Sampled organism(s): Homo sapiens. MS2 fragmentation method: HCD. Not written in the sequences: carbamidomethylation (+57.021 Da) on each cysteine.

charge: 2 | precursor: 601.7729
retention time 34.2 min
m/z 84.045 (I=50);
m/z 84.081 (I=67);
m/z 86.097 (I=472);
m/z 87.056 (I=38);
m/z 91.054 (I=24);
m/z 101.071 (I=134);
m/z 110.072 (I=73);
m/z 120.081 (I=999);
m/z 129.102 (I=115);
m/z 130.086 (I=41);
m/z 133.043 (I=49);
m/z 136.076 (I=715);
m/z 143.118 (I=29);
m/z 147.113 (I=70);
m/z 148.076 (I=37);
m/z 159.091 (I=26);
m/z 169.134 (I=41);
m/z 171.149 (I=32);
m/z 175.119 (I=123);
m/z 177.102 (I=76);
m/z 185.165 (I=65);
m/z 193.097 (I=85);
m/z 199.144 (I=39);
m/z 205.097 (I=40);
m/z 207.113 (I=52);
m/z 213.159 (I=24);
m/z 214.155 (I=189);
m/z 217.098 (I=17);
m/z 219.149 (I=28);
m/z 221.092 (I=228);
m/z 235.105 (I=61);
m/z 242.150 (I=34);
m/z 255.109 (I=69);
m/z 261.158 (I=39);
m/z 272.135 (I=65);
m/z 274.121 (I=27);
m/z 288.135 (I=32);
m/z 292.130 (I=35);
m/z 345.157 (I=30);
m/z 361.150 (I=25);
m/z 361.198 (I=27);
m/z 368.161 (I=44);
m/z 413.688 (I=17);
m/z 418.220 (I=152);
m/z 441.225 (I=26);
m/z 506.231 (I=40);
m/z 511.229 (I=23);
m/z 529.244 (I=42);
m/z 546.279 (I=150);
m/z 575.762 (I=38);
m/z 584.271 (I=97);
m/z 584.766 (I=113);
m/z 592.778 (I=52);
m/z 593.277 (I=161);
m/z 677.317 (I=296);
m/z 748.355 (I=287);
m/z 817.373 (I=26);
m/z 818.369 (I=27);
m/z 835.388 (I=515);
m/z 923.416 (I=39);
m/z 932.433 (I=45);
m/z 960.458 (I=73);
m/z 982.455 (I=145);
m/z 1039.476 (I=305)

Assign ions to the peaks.
84.045: imm Q-NH3
101.071: imm Q
120.081: imm F
136.076: imm Y
159.091: imm W
175.119: y1
177.102: GF-CO internal
193.097: a2
205.097: GF internal
207.113: FS-CO internal
217.098: FS-H2O internal
221.092: b2
235.105: FS internal
274.121: GFS-H2O internal
292.130: GFS internal
361.198: y2
368.161: b3
418.220: y3
546.279: y4
677.317: y5
748.355: y6
817.373: y7-H2O
818.369: y7-NH3
835.388: y7
982.455: y8
1039.476: y9

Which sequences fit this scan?
YGFSAMQGWR 99%